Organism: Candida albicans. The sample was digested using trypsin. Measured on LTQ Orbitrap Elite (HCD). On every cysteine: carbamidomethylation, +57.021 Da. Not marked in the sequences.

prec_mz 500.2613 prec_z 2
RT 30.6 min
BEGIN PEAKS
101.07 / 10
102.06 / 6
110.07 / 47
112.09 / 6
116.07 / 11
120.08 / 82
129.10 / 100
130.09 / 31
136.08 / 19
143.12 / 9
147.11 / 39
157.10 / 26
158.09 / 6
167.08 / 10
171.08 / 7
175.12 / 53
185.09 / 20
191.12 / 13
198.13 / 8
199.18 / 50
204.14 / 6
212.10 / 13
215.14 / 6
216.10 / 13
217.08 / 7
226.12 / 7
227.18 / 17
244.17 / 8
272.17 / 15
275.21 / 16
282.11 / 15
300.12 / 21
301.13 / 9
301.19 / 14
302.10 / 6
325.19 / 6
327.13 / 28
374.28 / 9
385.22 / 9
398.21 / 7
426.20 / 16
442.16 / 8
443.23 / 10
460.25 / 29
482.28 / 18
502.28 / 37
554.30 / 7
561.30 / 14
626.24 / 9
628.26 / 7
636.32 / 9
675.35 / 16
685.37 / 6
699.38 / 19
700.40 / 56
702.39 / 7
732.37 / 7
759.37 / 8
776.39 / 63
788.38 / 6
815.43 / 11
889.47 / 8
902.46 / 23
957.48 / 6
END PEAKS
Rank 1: PSDPNDVKK (prob. 0.99)
Modified residues: none
Elemental formula: C42H70N12O16
Theoretical neutral mass: 998.5033 Da
Error: +4.8 ppm
Cleavages seen: 6 of 8
Species: Candida albicans
Precursor neutral mass: 998.508 Da
Termini: one end was not made by the enzyme
Marked peaks: {"y1-H2O": 129.10, "y1-NH3": 130.09, "y1": 147.11, "a2": 157.10, "b2-H2O": 167.08, "b2": 185.09, "y2": 275.21, "b3-H2O": 282.11, "b3": 300.12, "int(DPN)": 327.13, "y3": 374.28, "int(PNDV)": 426.20, "int(DPND)": 442.16, "int(PNDVK)": 554.30, "b6": 626.24, "y6": 700.40, "y7": 815.43, "y8": 902.46}